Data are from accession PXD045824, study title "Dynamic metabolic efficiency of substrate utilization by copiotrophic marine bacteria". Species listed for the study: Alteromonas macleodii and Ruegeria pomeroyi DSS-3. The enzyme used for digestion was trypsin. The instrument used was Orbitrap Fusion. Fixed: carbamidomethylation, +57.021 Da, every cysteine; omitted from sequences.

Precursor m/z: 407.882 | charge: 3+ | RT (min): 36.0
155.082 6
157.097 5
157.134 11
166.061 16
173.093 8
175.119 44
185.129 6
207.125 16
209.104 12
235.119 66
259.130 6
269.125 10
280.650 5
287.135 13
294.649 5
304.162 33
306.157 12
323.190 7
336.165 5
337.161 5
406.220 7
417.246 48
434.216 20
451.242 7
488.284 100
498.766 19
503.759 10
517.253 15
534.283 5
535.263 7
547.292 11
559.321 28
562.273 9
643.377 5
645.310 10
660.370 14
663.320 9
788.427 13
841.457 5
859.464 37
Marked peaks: internal TA-H2O (155.08); internal AI-CO (157.13); internal TA (173.09); y1 (175.12); internal AI (185.13); internal PH-CO (207.13); internal HA (209.10); internal PH (235.12); y2-NH3 (287.14); y2 (304.16); internal APH (306.16); internal HAQ (337.16); a5 (406.22); y3 (417.25); b5 (434.22); y4 (488.28); y9++ (498.77); a6 (534.28); internal PHAQT (535.26); y10++ (547.29); y5 (559.32); b6 (562.27); b7-H2O (645.31); y6 (660.37); b7 (663.32); y7 (788.43); y8-H2O (841.46); y8 (859.46)
First choice: GAPHAQTAAIER 99%
Mods: none; Share of listed intensity explained: 86%; Bond coverage: 10 of 11; Protein's organism: Ruegeria pomeroyi; Measured neutral mass: 1220.624 Da; Order taken from the database: G1-A2